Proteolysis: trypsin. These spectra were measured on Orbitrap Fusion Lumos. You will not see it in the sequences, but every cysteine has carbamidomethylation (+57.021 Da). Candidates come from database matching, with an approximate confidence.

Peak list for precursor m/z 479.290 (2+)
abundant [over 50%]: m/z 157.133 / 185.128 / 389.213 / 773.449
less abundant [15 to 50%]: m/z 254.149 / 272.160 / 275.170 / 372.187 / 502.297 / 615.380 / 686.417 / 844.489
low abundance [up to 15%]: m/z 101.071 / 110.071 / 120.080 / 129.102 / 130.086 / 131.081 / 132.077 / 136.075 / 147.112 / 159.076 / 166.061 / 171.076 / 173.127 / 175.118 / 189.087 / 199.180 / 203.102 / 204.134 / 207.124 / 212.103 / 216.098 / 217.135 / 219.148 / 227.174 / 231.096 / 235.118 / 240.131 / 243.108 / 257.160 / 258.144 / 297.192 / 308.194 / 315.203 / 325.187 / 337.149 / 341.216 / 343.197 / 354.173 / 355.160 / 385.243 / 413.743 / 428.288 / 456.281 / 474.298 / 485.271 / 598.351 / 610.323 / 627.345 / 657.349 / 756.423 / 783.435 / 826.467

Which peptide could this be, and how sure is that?
LASALLNQK 99%

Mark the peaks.
y(1) 147.112 | y(2) 275.170 | y(3) 389.213 | y(4) 502.297 | y(5) 615.380 | y(5)^2 308.194 | y(6) 686.417 | y(7) 773.449 | y(8) 844.489 | b(2) 185.128 | b(3) 272.160 | b(4) 343.197 | b(5) 456.281 | y(1)-H2O 129.102 | y(1)-NH3 130.086 | y(2)-H2O 257.160 | y(2)-NH3 258.144 | y(3)-NH3 372.187 | y(4)-NH3 485.271 | y(5)-NH3 598.351 | y(7)-NH3 756.423 | y(8)-H2O^2 413.743 | b(3)-H2O 254.149 | b(4)-H2O 325.187 | a(2) 157.133 | a(4) 315.203 | a(5) 428.288 | AS-CO internal 131.081 | AS internal 159.076 | LL-CO internal 199.180 | LL internal 227.174 | NQ internal 243.108 | LLN internal 341.216 | SALL internal 385.243 | Q immonium 101.071

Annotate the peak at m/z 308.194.
The signal at m/z 308.194 corresponds to y(5)^2, namely the last 5 residues (LLNQK), charge 2+.

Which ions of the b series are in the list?
b2, b3, b4 and b5.